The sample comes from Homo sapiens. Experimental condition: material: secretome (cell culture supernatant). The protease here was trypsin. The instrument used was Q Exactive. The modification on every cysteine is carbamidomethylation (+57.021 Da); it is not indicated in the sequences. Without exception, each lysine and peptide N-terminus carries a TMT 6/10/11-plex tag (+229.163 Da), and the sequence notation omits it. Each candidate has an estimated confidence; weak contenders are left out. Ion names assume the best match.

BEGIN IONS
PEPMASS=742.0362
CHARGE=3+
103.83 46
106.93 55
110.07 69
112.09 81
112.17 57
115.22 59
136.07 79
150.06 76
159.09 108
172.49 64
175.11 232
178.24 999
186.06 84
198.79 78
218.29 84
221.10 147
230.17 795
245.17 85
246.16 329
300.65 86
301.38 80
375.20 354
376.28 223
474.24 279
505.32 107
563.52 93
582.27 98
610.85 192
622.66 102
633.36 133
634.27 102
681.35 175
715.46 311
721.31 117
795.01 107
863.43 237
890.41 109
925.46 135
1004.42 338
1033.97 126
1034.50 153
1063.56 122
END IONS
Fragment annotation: 112.09: imm. R-NH3; 136.07: imm. Y; 230.17: intact tag; 246.16: y2+; 375.20: y3+; 474.24: b2+; 610.85: y8++; 634.27: b3+; 681.35: b8++; 721.31: b4+; 863.43: y7+; 925.46: b12++; 1004.42: b7+
Peptide call: EDCSPADKPYIDEAR (0.99)
Modified residues: only the fixed ones; Explained intensity: 44%; Cleavages seen: 7 of 14; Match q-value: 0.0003; From protein: Carboxymethylenebutenolidase homolog (CMBL, Q96DG6); Location: 220-234; Taxon: Homo sapiens; Measured neutral mass: 2223.087 Da; Residues whose order the peaks leave open: E1-D2, P5-D7, P9-D12, A14-R15